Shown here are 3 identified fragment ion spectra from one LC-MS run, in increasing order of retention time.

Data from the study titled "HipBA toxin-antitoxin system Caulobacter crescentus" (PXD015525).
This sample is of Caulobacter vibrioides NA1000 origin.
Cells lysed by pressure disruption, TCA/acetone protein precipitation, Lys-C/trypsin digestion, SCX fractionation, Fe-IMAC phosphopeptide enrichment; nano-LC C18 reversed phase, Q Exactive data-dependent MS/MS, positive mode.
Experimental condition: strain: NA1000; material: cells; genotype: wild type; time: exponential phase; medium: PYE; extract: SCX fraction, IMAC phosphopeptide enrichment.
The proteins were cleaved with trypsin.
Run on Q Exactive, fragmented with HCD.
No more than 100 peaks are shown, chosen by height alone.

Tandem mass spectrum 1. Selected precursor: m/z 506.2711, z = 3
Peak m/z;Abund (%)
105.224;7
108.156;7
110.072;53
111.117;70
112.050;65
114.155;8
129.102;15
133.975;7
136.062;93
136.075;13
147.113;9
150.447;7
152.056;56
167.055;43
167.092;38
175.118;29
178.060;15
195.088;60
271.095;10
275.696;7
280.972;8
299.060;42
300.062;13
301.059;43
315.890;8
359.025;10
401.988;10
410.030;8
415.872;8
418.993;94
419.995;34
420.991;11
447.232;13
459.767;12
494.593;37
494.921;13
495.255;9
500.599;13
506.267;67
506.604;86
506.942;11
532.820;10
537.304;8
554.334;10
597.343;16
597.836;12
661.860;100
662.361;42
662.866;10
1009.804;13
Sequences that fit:
1) GHEEVREAHAILR, 0.90
Mods: none
Bond coverage: 4 of 12
Protein match: Phosphate acyltransferase (plsX, Q9A8I5)
Position in protein: 191-203
Species: Caulobacter vibrioides
Observed mass: 1515.791 Da
Order not shown by the fragments: G1-H2, V5-L12
Fragment matches: 110.072 is imm(H), 167.092 is a2+, 175.118 is y1+, 195.088 is b2+, 500.599 is p-NH3+++, 532.820 is y9++, 597.343 is y10++, 661.860 is y11++, 662.361 is y11++ 13C, 662.866 is y11++ 13C2

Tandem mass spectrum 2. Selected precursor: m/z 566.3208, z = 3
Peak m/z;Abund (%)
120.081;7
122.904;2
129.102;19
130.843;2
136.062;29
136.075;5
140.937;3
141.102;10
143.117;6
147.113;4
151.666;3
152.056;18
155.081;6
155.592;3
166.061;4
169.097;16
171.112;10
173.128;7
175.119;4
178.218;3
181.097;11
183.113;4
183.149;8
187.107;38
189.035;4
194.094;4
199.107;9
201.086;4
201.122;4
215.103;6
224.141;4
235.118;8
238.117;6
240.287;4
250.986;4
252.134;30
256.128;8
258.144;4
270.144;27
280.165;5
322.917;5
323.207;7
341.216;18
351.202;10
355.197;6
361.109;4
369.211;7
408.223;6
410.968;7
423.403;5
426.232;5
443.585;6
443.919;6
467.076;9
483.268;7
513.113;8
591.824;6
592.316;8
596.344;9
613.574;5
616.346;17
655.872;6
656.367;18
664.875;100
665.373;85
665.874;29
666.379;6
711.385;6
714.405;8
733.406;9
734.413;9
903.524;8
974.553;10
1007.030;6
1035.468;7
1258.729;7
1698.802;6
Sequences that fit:
1) APTVPGTVAGLHLAHQK, 0.99
Mods: none
Bond coverage: 10 of 16
Protein match: Glutathione hydrolase proenzyme (CCNA_01035, A0A0H3C5B7)
Position in protein: 196-212
Species: Caulobacter vibrioides
Observed mass: 1695.941 Da
Order not shown by the fragments: A1-P2, G6-V8, G10-L11, A14-Q16
Fragment matches: 129.102 is y1-H2O+, 141.102 is a2+, 143.117 is int(VA-CO), 147.113 is y1+, 155.081 is int(PG), 169.097 is b2+, 171.112 is int(VA), 173.128 is int(TV-CO), 181.097 is int(PT-H2O), 183.113 is int(TV-H2O), 199.107 is int(PT), 201.122 is int(TV), 238.117 is int(PGT-H2O), 252.134 is b3-H2O+, 256.128 is int(PGT), 258.144 is y2-NH3+, 270.144 is b3+, 341.216 is a4+, 351.202 is b4-H2O+, 355.197 is int(TVPG), 369.211 is b4+, 426.232 is int(PGTVA), 483.268 is y4+, 596.344 is y5+, 616.346 is y12++, 655.872 is y13-H2O++, 656.367 is y13-NH3++, 664.875 is y13++, 665.373 is y13++ 13C, 665.874 is y13++ 13C2, 666.379 is y13++ 13C3, 714.405 is y14++, 733.406 is y6+, 903.524 is y8+, 974.553 is y9+

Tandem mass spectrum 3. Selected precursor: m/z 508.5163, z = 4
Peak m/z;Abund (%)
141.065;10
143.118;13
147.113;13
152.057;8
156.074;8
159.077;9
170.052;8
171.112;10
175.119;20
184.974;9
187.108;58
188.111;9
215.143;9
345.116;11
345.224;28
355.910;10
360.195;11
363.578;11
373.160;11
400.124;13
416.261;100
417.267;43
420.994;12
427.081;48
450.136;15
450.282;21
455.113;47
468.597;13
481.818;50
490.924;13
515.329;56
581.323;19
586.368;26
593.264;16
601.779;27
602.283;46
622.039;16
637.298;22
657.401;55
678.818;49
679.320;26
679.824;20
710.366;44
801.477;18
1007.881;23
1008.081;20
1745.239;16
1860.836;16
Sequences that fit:
1) MPMAGHHNVLNATAAVAVAR, 0.90
Mods: none
Bond coverage: 8 of 19
Protein match: UDP-N-acetylmuramate--L-alanine ligase (murC, B8H086)
Position in protein: 284-303
Species: Caulobacter vibrioides
Observed mass: 2030.036 Da
Order not shown by the fragments: M1-N11, V18-A19
Fragment matches: 175.119 is y1+, 345.224 is y3+, 416.261 is y4+, 417.267 is y4+ 13C, 515.329 is y5+, 586.368 is y6+, 593.264 is b11-NH3++, 601.779 is b11++, 637.298 is b12++, 657.401 is y7+, 678.818 is b13-H2O++, 679.320 is b13-H2O++ 13C, 679.824 is b13-H2O++ 13C2